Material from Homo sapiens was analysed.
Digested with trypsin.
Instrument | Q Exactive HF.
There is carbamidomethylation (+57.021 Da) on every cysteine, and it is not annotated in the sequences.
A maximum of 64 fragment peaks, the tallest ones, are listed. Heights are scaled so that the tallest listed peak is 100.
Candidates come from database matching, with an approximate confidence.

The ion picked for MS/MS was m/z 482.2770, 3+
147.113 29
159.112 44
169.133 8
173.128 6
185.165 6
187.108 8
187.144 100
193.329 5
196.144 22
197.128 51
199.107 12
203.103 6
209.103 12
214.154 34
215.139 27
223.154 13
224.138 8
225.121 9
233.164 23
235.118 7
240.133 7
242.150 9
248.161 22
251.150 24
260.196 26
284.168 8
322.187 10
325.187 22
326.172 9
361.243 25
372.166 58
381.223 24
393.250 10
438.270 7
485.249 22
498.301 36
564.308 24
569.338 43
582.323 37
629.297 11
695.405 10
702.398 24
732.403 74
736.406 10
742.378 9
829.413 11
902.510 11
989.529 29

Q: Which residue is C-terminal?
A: It is lysine (K).

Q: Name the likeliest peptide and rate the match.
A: {"QLTLSGIYAHITK": "99%"}

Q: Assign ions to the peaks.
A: y1 147.113 | a2 214.154 | b2-H2O 224.138 | b2-NH3 225.121 | b2 242.150 | y2 248.161 | AHI internal 322.187 | b3-H2O 325.187 | b3-NH3 326.172 | y3 361.243 | YAH internal 372.166 | b4-H2O 438.270 | IYAH internal 485.249 | y4 498.301 | y5 569.338 | b6-H2O 582.323 | b7-H2O 695.405 | y6 732.403 | y8 902.510 | y9 989.529

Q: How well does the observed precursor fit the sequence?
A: Theoretical m/z 482.2768; mass error +0.4 ppm.

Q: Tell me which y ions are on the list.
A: y1, y2, y3, y4, y5, y6, y8 and y9.

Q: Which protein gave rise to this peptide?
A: Forkhead box protein K1 (FOXK1, P85037), residues 325 to 337.